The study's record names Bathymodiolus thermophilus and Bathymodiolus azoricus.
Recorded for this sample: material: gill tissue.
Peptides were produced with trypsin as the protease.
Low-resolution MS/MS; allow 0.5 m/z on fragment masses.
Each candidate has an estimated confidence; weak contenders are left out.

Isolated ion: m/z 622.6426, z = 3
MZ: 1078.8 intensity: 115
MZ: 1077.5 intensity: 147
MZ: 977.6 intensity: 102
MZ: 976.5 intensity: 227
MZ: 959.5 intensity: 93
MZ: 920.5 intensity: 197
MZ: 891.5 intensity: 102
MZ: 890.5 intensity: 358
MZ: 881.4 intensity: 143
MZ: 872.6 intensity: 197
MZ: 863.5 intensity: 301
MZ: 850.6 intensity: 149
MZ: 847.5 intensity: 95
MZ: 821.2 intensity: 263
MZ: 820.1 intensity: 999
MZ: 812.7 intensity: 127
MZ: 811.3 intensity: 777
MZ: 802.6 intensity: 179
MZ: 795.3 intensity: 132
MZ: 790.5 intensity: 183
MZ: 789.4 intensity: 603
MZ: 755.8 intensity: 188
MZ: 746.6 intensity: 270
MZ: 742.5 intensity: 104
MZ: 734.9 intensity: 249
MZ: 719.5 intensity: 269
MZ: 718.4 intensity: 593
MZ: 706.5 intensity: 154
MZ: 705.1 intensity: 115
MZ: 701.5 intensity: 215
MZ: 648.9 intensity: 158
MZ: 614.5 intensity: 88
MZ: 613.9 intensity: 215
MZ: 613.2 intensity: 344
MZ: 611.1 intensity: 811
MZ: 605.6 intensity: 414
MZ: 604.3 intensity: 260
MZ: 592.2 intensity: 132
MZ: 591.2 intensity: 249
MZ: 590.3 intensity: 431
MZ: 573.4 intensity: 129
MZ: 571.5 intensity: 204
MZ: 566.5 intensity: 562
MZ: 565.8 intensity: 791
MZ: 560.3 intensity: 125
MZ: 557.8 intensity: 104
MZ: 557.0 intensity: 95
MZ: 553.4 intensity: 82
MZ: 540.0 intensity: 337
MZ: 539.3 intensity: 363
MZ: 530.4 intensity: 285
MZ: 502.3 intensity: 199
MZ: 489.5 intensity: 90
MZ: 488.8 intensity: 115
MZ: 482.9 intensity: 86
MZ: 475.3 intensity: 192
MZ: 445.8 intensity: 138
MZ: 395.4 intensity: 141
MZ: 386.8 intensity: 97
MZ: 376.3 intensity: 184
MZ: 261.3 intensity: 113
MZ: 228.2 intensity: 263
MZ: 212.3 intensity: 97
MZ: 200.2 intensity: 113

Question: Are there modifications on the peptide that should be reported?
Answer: No.

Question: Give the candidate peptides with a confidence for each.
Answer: NLETIYELTAQDVDNK - 0.99

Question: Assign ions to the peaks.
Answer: 820.1 y14^2 | 565.8 b10-H2O^2 | 789.4 y7 | 718.4 y6 | 590.3 y5 | 539.3 b9^2 | 890.5 y8 | 863.5 b7 | 530.4 b9-H2O^2 | 719.5 y6 iso1 | 228.2 b2 | 976.5 b8 | 502.3 y9^2 | 475.3 y4 | 376.3 y3 | 790.5 y7 iso1 | 395.4 y7^2 | 445.8 y8^2 | 488.8 b8^2 | 705.1 y12^2 | 200.2 a2 | 261.3 y2 | 891.5 y8 iso1 | 977.6 b8 iso1

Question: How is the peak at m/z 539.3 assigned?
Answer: The ion at m/z 539.3 is b9^2, corresponding to the first 9 residues (NLETIYELT), charge 2+.

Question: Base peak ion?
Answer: m/z 820.1 is labelled y14^2, which refers to the last 14 residues (ETIYELTAQDVDNK), charge 2+.

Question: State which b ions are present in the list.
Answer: b2, b7, b8 and b9.

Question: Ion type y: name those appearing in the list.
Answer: y2, y3, y4, y5, y6, y7, y8, y9, y12 and y14.